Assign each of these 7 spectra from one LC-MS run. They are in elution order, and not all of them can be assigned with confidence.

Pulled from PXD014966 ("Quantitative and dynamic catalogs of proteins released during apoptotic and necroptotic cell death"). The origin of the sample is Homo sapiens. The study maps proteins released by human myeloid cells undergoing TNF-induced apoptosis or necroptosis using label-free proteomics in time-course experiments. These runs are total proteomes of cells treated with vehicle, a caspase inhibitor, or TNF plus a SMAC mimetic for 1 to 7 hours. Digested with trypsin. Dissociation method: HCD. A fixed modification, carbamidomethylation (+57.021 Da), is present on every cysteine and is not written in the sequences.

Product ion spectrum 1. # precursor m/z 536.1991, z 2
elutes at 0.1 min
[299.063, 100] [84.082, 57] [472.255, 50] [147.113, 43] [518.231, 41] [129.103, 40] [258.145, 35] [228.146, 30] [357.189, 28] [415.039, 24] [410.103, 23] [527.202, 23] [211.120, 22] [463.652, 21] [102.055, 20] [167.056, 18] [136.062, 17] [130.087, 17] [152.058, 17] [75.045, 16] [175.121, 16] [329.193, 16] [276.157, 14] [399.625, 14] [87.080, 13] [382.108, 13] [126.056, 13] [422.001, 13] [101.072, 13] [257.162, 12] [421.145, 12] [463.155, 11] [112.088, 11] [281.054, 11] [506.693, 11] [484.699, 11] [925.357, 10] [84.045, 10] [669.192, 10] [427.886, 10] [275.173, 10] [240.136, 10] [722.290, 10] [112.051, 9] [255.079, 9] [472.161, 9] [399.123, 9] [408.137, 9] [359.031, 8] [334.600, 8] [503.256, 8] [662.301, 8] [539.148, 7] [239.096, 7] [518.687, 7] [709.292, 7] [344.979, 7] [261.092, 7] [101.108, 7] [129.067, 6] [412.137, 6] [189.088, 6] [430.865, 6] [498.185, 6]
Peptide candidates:
  AREEEEQK, carrying an iron(III) ion in place of three protons (+52.911 Da) at an undetermined site: 0.90
From protein: 28 kDa heat- and acid-stable phosphoprotein (PDAP1, Q13442)
Protein positions: 34-41
Taxon: Homo sapiens
Observed mass: 1070.384 Da
Fragment ions:
[299.063, 100] [none] [84.082, 57] [imm(K-NH3)] [472.255, 50] [none] [147.113, 43] [y1] [518.231, 41] [none] [129.103, 40] [y1-H2O] [258.145, 35] [y2-NH3] [228.146, 30] [b2] [357.189, 28] [none] [415.039, 24] [none] [410.103, 23] [b3] [527.202, 23] [precursor-H2O++] [211.120, 22] [b2-NH3] [463.652, 21] [none] [102.055, 20] [imm(E)] [167.056, 18] [none] [136.062, 17] [none] [130.087, 17] [y1-NH3] [152.058, 17] [none] [75.045, 16] [none] [175.121, 16] [none] [329.193, 16] [none] [276.157, 14] [none] [399.625, 14] [none] [87.080, 13] [none] [382.108, 13] [a3] [126.056, 13] [none] [422.001, 13] [none] [101.072, 13] [imm(Q)] [257.162, 12] [y2-H2O] [421.145, 12] [none] [463.155, 11] [b7++] [112.088, 11] [imm(R-NH3)] [281.054, 11] [none] [506.693, 11] [none] [484.699, 11] [none] [925.357, 10] [none] [84.045, 10] [imm(E-H2O)] [669.192, 10] [none] [427.886, 10] [none] [275.173, 10] [y2] [240.136, 10] [none] [722.290, 10] [none] [112.051, 9] [none] [255.079, 9] [none] [472.161, 9] [none] [399.123, 9] [b6++] [408.137, 9] [none] [359.031, 8] [none] [334.600, 8] [b5++] [503.256, 8] [none] [662.301, 8] [y5] [539.148, 7] [b4] [239.096, 7] [none] [518.687, 7] [none] [709.292, 7] [none] [344.979, 7] [none] [261.092, 7] [none] [101.108, 7] [imm(K)] [129.067, 6] [none] [412.137, 6] [none] [189.088, 6] [none] [430.865, 6] [none] [498.185, 6] [none]

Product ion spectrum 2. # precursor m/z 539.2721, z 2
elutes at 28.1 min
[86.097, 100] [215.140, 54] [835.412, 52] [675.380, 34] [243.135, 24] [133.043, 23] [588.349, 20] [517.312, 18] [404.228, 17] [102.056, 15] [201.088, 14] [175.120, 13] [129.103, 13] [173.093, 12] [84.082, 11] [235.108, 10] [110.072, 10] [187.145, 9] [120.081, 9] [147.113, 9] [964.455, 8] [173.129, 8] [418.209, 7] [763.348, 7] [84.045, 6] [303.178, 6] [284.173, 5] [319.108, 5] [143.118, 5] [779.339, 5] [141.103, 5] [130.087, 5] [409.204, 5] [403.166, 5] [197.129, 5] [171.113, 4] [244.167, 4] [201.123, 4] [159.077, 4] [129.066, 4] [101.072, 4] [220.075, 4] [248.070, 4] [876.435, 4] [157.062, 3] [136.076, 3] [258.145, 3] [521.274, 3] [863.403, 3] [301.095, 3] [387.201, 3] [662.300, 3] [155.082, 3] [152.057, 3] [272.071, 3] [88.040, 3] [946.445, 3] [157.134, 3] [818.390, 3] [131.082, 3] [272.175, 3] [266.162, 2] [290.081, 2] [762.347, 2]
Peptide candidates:
  LECSALTQR: 0.99
Modifications: only the fixed ones
Bonds covered: 8 of 8
Observed mass: 1076.530 Da
Fragment ions:
[86.097, 100] [imm(L/I)] [215.140, 54] [a2] [835.412, 52] [y7] [675.380, 34] [y6] [243.135, 24] [b2] [133.043, 23] [imm(C(cam))] [588.349, 20] [y5] [517.312, 18] [y4] [404.228, 17] [y3] [102.056, 15] [imm(E)] [201.088, 14] [none] [175.120, 13] [y1] [129.103, 13] [none] [173.093, 12] [none] [84.082, 11] [none] [235.108, 10] [none] [110.072, 10] [none] [187.145, 9] [none] [120.081, 9] [none] [147.113, 9] [none] [964.455, 8] [y8] [173.129, 8] [none] [418.209, 7] [y7++] [763.348, 7] [none] [84.045, 6] [imm(E-H2O)] [303.178, 6] [y2] [284.173, 5] [none] [319.108, 5] [int CSA] [143.118, 5] [none] [779.339, 5] [none] [141.103, 5] [none] [130.087, 5] [none] [409.204, 5] [y7-H2O++] [403.166, 5] [b3] [197.129, 5] [none] [171.113, 4] [none] [244.167, 4] [none] [201.123, 4] [none] [159.077, 4] [int SA] [129.066, 4] [none] [101.072, 4] [imm(Q)] [220.075, 4] [int CS-CO] [248.070, 4] [int CS] [876.435, 4] [none] [157.062, 3] [none] [136.076, 3] [none] [258.145, 3] [none] [521.274, 3] [none] [863.403, 3] [none] [301.095, 3] [int CSA-H2O] [387.201, 3] [y3-NH3] [662.300, 3] [none] [155.082, 3] [none] [152.057, 3] [none] [272.071, 3] [int EC-H2O] [88.040, 3] [none] [946.445, 3] [y8-H2O] [157.134, 3] [none] [818.390, 3] [y7-NH3] [131.082, 3] [int SA-CO] [272.175, 3] [none] [266.162, 2] [none] [290.081, 2] [int EC] [762.347, 2] [none]

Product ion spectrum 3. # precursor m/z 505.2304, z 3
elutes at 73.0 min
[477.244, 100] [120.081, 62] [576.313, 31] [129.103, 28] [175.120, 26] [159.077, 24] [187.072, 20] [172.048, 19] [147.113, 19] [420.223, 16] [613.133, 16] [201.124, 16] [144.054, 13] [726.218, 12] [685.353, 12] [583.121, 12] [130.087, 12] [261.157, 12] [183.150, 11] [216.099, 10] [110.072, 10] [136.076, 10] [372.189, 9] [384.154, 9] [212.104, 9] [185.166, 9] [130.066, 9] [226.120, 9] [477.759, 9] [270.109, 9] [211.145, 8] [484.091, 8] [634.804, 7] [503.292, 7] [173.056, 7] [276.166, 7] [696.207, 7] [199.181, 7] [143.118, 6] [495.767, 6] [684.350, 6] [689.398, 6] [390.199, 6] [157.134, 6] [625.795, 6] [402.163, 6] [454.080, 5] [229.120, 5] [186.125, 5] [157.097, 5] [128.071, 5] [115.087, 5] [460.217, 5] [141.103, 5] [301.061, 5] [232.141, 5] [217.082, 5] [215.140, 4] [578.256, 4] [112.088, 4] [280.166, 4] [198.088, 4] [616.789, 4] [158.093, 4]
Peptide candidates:
  SDIDEIVLVGGSTR, carrying an iron(III) ion in place of three protons (+52.911 Da) at an undetermined site: 0.90
From protein: Endoplasmic reticulum chaperone BiP (HSPA5, P11021)
Protein positions: 354-367
Taxon: Homo sapiens
Observed mass: 1512.669 Da
Fragment ions:
[477.244, 100] [y5] [120.081, 62] [none] [576.313, 31] [y6] [129.103, 28] [none] [175.120, 26] [y1] [159.077, 24] [none] [187.072, 20] [none] [172.048, 19] [none] [147.113, 19] [none] [420.223, 16] [y4] [613.133, 16] [b5] [201.124, 16] [none] [144.054, 13] [none] [726.218, 12] [b6] [685.353, 12] [none] [583.121, 12] [none] [130.087, 12] [none] [261.157, 12] [none] [183.150, 11] [none] [216.099, 10] [none] [110.072, 10] [none] [136.076, 10] [none] [372.189, 9] [none] [384.154, 9] [none] [212.104, 9] [none] [185.166, 9] [none] [130.066, 9] [none] [226.120, 9] [none] [477.759, 9] [none] [270.109, 9] [none] [211.145, 8] [none] [484.091, 8] [b4] [634.804, 7] [none] [503.292, 7] [none] [173.056, 7] [none] [276.166, 7] [y2] [696.207, 7] [none] [199.181, 7] [none] [143.118, 6] [none] [495.767, 6] [none] [684.350, 6] [none] [689.398, 6] [y7] [390.199, 6] [none] [157.134, 6] [none] [625.795, 6] [none] [402.163, 6] [none] [454.080, 5] [none] [229.120, 5] [none] [186.125, 5] [none] [157.097, 5] [none] [128.071, 5] [none] [115.087, 5] [none] [460.217, 5] [y5-NH3] [141.103, 5] [none] [301.061, 5] [none] [232.141, 5] [none] [217.082, 5] [none] [215.140, 4] [none] [578.256, 4] [none] [112.088, 4] [imm(R-NH3)] [280.166, 4] [none] [198.088, 4] [none] [616.789, 4] [none] [158.093, 4] [y1-NH3]

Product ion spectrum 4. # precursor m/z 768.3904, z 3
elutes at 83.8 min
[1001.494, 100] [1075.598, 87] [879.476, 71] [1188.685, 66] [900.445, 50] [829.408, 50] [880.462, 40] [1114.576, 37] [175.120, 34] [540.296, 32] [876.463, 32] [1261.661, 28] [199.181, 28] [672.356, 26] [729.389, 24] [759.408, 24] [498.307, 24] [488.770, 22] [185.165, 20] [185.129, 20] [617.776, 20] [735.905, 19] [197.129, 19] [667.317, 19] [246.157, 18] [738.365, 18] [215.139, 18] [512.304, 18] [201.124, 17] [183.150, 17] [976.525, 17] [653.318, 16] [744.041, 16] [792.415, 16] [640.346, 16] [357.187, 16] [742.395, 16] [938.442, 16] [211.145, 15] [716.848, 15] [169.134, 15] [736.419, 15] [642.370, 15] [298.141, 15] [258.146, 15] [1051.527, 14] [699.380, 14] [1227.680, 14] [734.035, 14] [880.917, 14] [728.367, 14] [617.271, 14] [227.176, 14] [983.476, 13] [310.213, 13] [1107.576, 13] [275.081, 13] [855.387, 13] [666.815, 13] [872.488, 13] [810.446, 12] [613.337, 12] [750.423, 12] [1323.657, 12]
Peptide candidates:
  LLSRPQDALEGVVLSPSLEAR, carrying an iron(III) ion in place of three protons (+52.911 Da) at an undetermined site: 0.40
  something else: 0.60
Observed mass: 2302.149 Da
Fragment ions:
[1001.494, 100] [none] [1075.598, 87] [none] [879.476, 71] [none] [1188.685, 66] [none] [900.445, 50] [none] [829.408, 50] [none] [880.462, 40] [none] [1114.576, 37] [none] [175.120, 34] [y1] [540.296, 32] [none] [876.463, 32] [none] [1261.661, 28] [none] [199.181, 28] [a2] [672.356, 26] [y6] [729.389, 24] [none] [759.408, 24] [y7] [498.307, 24] [none] [488.770, 22] [none] [185.165, 20] [none] [185.129, 20] [none] [617.776, 20] [b11++ isotope] [735.905, 19] [none] [197.129, 19] [none] [667.317, 19] [b12++ isotope] [246.157, 18] [y2] [738.365, 18] [y14-H2O++] [215.139, 18] [none] [512.304, 18] [none] [201.124, 17] [none] [183.150, 17] [none] [976.525, 17] [none] [653.318, 16] [none] [744.041, 16] [none] [792.415, 16] [none] [640.346, 16] [none] [357.187, 16] [y3-H2O] [742.395, 16] [none] [938.442, 16] [none] [211.145, 15] [none] [716.848, 15] [none] [169.134, 15] [none] [736.419, 15] [none] [642.370, 15] [none] [298.141, 15] [none] [258.146, 15] [none] [1051.527, 14] [none] [699.380, 14] [none] [1227.680, 14] [none] [734.035, 14] [none] [880.917, 14] [none] [728.367, 14] [none] [617.271, 14] [b11++] [227.176, 14] [b2] [983.476, 13] [none] [310.213, 13] [none] [1107.576, 13] [none] [275.081, 13] [none] [855.387, 13] [none] [666.815, 13] [b12++] [872.488, 13] [y8] [810.446, 12] [b7] [613.337, 12] [none] [750.423, 12] [none] [1323.657, 12] [none]

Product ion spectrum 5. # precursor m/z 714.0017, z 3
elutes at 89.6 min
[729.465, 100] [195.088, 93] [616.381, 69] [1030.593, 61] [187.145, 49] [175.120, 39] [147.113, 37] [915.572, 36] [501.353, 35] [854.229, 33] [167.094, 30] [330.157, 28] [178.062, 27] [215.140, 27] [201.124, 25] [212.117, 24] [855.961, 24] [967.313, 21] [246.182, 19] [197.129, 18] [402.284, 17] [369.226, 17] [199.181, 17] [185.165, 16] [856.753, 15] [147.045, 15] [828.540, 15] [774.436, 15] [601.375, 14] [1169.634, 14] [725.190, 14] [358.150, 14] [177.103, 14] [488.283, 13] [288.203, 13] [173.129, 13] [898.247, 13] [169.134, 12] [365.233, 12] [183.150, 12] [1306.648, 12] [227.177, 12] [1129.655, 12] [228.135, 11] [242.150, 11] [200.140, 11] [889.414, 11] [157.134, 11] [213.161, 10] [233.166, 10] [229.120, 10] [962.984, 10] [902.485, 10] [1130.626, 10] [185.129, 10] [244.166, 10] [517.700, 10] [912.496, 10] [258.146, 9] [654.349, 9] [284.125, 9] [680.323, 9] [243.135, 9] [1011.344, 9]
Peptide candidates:
  GHYTEGAELVDSVLDVVRK, carrying an iron(III) ion in place of three protons (+52.911 Da) at an undetermined site: 0.90
Observed mass: 2138.983 Da
Fragment ions:
[729.465, 100] [y6] [195.088, 93] [b2] [616.381, 69] [y5] [1030.593, 61] [y9] [187.145, 49] [none] [175.120, 39] [none] [147.113, 37] [y1] [915.572, 36] [y8] [501.353, 35] [y4] [854.229, 33] [none] [167.094, 30] [a2] [330.157, 28] [a3] [178.062, 27] [none] [215.140, 27] [int EL-CO] [201.124, 25] [int LD-CO] [212.117, 24] [none] [855.961, 24] [none] [967.313, 21] [none] [246.182, 19] [none] [197.129, 18] [none] [402.284, 17] [y3] [369.226, 17] [none] [199.181, 17] [none] [185.165, 16] [int LV-CO] [856.753, 15] [none] [147.045, 15] [none] [828.540, 15] [y7] [774.436, 15] [none] [601.375, 14] [none] [1169.634, 14] [none] [725.190, 14] [none] [358.150, 14] [b3] [177.103, 14] [none] [488.283, 13] [none] [288.203, 13] [none] [173.129, 13] [none] [898.247, 13] [b8] [169.134, 12] [none] [365.233, 12] [y6++] [183.150, 12] [none] [1306.648, 12] [none] [227.177, 12] [none] [1129.655, 12] [y10] [228.135, 11] [none] [242.150, 11] [none] [200.140, 11] [none] [889.414, 11] [none] [157.134, 11] [none] [213.161, 10] [int LV] [233.166, 10] [none] [229.120, 10] [int LD] [962.984, 10] [none] [902.485, 10] [none] [1130.626, 10] [none] [185.129, 10] [none] [244.166, 10] [none] [517.700, 10] [none] [912.496, 10] [none] [258.146, 9] [none] [654.349, 9] [none] [284.125, 9] [none] [680.323, 9] [none] [243.135, 9] [int EL] [1011.344, 9] [b9]

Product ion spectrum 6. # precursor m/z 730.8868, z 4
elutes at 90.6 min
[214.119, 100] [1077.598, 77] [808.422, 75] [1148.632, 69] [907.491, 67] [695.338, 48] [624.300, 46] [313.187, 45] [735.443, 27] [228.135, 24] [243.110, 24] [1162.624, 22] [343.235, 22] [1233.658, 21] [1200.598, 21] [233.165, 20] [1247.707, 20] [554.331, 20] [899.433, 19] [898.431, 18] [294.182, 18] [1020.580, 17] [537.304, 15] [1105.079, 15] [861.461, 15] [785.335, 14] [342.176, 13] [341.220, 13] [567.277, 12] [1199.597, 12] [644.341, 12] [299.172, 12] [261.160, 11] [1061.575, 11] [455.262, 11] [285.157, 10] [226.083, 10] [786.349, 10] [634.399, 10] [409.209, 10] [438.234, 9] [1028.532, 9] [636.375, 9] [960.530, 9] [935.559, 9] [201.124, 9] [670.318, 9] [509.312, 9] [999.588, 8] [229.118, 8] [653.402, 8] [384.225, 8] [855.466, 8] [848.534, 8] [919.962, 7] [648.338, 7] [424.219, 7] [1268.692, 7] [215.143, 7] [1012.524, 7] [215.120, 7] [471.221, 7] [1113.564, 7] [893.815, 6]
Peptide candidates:
  NQVEIKPEMIGHYLGEFSITYKPVK: 0.90
Modifications: none
Bonds covered: 11 of 24
From protein: Small ribosomal subunit protein uS19 (RPS15, P62841)
Protein positions: 103-127
Taxon: Homo sapiens
Observed mass: 2919.518 Da
Fragment ions:
[214.119, 100] [none] [1077.598, 77] [none] [808.422, 75] [none] [1148.632, 69] [none] [907.491, 67] [none] [695.338, 48] [none] [624.300, 46] [none] [313.187, 45] [none] [735.443, 27] [y6] [228.135, 24] [none] [243.110, 24] [b2] [1162.624, 22] [none] [343.235, 22] [y3] [1233.658, 21] [none] [1200.598, 21] [none] [233.165, 20] [none] [1247.707, 20] [none] [554.331, 20] [none] [899.433, 19] [none] [898.431, 18] [none] [294.182, 18] [none] [1020.580, 17] [none] [537.304, 15] [none] [1105.079, 15] [y19++] [861.461, 15] [none] [785.335, 14] [none] [342.176, 13] [b3] [341.220, 13] [none] [567.277, 12] [b5-NH3] [1199.597, 12] [none] [644.341, 12] [none] [299.172, 12] [none] [261.160, 11] [none] [1061.575, 11] [none] [455.262, 11] [none] [285.157, 10] [none] [226.083, 10] [b2-NH3] [786.349, 10] [none] [634.399, 10] [y5] [409.209, 10] [none] [438.234, 9] [none] [1028.532, 9] [none] [636.375, 9] [none] [960.530, 9] [none] [935.559, 9] [y8] [201.124, 9] [none] [670.318, 9] [none] [509.312, 9] [none] [999.588, 8] [none] [229.118, 8] [none] [653.402, 8] [none] [384.225, 8] [none] [855.466, 8] [none] [848.534, 8] [y7] [919.962, 7] [b16++] [648.338, 7] [none] [424.219, 7] [none] [1268.692, 7] [y11] [215.143, 7] [none] [1012.524, 7] [none] [215.120, 7] [none] [471.221, 7] [b4] [1113.564, 7] [none] [893.815, 6] [none]

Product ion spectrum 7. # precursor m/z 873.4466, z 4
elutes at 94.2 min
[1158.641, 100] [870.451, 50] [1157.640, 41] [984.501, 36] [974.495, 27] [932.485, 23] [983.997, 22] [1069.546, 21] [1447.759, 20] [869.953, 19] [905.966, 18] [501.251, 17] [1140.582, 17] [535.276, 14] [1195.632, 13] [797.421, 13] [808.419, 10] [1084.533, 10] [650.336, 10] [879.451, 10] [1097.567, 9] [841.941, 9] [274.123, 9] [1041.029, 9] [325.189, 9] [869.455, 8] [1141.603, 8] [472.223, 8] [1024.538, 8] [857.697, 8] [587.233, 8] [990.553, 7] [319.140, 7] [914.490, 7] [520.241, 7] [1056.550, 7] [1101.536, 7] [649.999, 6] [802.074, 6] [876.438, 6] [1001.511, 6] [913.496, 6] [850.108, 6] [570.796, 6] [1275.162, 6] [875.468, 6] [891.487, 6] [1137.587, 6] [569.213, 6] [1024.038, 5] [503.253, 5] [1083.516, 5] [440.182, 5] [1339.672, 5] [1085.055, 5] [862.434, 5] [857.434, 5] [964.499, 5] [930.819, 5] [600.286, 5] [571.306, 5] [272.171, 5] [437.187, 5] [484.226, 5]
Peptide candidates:
  PNLM(ox)QTLEGTPVFVHAGPFANIAHGNSSIIADR: 0.99
Modifications: oxidation on M4
Bonds covered: 16 of 32
From protein: C-1-tetrahydrofolate synthase, cytoplasmic (MTHFD1, P11586)
Protein positions: 621-653
Taxon: Homo sapiens
Observed mass: 3489.757 Da
Fragment ions:
[1158.641, 100] [none] [870.451, 50] [y17++] [1157.640, 41] [none] [984.501, 36] [none] [974.495, 27] [y19++] [932.485, 23] [y9] [983.997, 22] [none] [1069.546, 21] [y10] [1447.759, 20] [none] [869.953, 19] [none] [905.966, 18] [y18++] [501.251, 17] [none] [1140.582, 17] [y11] [535.276, 14] [y10++] [1195.632, 13] [y23++] [797.421, 13] [y23+++] [808.419, 10] [none] [1084.533, 10] [none] [650.336, 10] [y19+++ isotope] [879.451, 10] [none] [1097.567, 9] [y21++] [841.941, 9] [y16++] [274.123, 9] [none] [1041.029, 9] [none] [325.189, 9] [b3] [869.455, 8] [none] [1141.603, 8] [none] [472.223, 8] [b4] [1024.538, 8] [y20++ isotope] [857.697, 8] [none] [587.233, 8] [none] [990.553, 7] [none] [319.140, 7] [none] [914.490, 7] [y9-H2O] [520.241, 7] [none] [1056.550, 7] [none] [1101.536, 7] [b10] [649.999, 6] [y19+++] [802.074, 6] [none] [876.438, 6] [b16++] [1001.511, 6] [none] [913.496, 6] [none] [850.108, 6] [y25+++] [570.796, 6] [y11++] [1275.162, 6] [none] [875.468, 6] [y8] [891.487, 6] [none] [1137.587, 6] [none] [569.213, 6] [none] [1024.038, 5] [y20++] [503.253, 5] [none] [1083.516, 5] [b10-H2O] [440.182, 5] [none] [1339.672, 5] [none] [1085.055, 5] [none] [862.434, 5] [none] [857.434, 5] [none] [964.499, 5] [y28+++] [930.819, 5] [y27+++] [600.286, 5] [b5] [571.306, 5] [none] [272.171, 5] [none] [437.187, 5] [none] [484.226, 5] [none]